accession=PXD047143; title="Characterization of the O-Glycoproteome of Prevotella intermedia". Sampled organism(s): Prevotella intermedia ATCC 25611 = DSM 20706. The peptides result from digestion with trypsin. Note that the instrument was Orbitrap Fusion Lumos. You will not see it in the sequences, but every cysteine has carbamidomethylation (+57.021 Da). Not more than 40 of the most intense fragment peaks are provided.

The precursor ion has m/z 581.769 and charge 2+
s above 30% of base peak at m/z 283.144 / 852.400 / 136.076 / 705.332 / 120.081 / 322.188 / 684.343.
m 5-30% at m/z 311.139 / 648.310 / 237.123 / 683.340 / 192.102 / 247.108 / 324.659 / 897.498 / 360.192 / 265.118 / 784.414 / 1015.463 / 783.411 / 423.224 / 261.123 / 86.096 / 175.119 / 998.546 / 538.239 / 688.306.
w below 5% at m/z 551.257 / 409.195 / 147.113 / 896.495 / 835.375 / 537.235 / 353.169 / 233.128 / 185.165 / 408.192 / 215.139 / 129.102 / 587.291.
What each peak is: 283.14 a2 | 852.40 y7 | 136.08 imm(Y) | 705.33 y6 | 120.08 imm(F) | 322.19 y2 | 311.14 b2 | 648.31 y5 | 324.66 y5++ | 1015.46 y8 | 175.12 y1 | 688.31 y6-NH3 | 551.26 y4 | 835.38 y7-NH3 | 353.17 y6++
Candidates:
1) FYFGPNDFR (almost certain, 99%)
Calculated mass: 1161.5243 Da
Explained intensity: 71%
Backbone bonds with an ion: 7 of 8
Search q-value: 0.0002